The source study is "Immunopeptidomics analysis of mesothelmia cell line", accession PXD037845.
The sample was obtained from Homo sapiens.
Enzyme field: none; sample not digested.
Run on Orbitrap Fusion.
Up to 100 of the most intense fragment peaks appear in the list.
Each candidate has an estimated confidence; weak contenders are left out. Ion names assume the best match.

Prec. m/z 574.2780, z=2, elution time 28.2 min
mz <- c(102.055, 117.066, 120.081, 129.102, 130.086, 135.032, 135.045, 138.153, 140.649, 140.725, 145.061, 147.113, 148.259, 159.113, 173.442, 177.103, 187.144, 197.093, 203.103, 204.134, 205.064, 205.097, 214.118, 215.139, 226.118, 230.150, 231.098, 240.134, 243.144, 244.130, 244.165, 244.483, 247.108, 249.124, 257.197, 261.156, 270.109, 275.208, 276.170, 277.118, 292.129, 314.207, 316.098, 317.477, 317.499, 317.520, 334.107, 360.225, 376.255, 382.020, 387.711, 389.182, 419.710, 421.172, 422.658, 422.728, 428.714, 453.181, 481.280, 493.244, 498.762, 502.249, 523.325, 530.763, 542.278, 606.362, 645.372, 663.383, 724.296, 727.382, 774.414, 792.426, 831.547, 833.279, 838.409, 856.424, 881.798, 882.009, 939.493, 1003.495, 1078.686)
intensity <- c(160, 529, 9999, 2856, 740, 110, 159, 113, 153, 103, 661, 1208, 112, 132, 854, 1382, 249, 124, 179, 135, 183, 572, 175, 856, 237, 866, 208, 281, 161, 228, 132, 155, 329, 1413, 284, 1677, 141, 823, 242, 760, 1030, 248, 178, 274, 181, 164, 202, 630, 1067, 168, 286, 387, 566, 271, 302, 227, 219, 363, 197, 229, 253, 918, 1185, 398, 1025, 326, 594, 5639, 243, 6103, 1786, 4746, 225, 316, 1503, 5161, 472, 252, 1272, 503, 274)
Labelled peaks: 102.055 imm. E | 117.066 a2 | 120.081 imm. F | 129.102 y1-H2O | 130.086 y1-NH3 | 145.061 b2 | 147.113 y1 | 177.103 internal GF-CO | 205.064 internal GM(ox) | 205.097 internal GF | 230.150 internal TK | 249.124 internal FT | 257.197 y2-H2O | 275.208 y2 | 277.118 internal FE | 292.129 b3 | 316.098 internal EGM(ox)-H2O | 334.107 internal EGM(ox) | 376.255 y3 | 419.710 y7-H2O++ | 421.172 b4 | 428.714 y7++ | 453.181 internal GM(ox)FT | 493.244 y8-H2O++ | 498.762 y9-CH4SO++ | 502.249 y8++ | 523.325 y4 | 530.763 y9++ | 542.278 parent-CH4SO++ | 606.362 y5-CH4SO | 663.383 y6-CH4SO | 727.382 y6 | 792.426 y7-CH4SO | 838.409 y7-H2O | 856.424 y7 | 939.493 y8-CH4SO | 1003.495 y8
Call: SGFEGM(ox)FTKK (confidence 99%)
Molecular formula: C51H78N12O16S | Bonds covered: 8 of 9 | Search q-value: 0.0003 | Protein: E3 SUMO-protein ligase RanBP2 (RANBP2, P49792) | Protein's organism: Homo sapiens | Neutral mass: 1146.541 Da